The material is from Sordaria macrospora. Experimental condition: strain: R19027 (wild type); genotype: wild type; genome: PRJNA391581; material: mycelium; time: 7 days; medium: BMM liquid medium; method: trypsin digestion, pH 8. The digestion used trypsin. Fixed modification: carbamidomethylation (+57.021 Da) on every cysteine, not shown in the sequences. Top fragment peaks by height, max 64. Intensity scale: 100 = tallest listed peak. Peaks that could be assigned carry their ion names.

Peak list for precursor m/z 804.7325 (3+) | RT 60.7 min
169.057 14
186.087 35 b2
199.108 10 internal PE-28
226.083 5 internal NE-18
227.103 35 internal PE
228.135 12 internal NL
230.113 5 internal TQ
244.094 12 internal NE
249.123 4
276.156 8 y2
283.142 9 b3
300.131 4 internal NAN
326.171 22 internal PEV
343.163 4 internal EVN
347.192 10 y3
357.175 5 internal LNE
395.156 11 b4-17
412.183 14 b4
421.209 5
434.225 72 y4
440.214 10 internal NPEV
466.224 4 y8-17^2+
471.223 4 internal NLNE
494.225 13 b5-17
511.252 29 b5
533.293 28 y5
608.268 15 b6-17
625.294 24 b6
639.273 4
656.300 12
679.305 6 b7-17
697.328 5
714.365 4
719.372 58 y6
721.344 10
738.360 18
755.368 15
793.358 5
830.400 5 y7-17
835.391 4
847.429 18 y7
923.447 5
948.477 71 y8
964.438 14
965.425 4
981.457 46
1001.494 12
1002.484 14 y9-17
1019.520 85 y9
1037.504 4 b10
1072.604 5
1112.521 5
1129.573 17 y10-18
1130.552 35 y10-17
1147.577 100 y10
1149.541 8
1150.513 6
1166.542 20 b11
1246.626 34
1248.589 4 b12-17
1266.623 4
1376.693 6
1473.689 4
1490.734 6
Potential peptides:
#1 ANPEVNANLNEVQATQWVSAEK | very high
Modifications: none
Calculated mass: 2411.1717 Da
Mass error: +1.6 ppm
Cleavages seen: 16 of 21
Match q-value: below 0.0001
Protein match: isopentenyl-diphosphate Delta-isomerase (SMACR_04800, A0A8S9A3L4)
Protein positions: 186-207
Taxon: Sordaria macrospora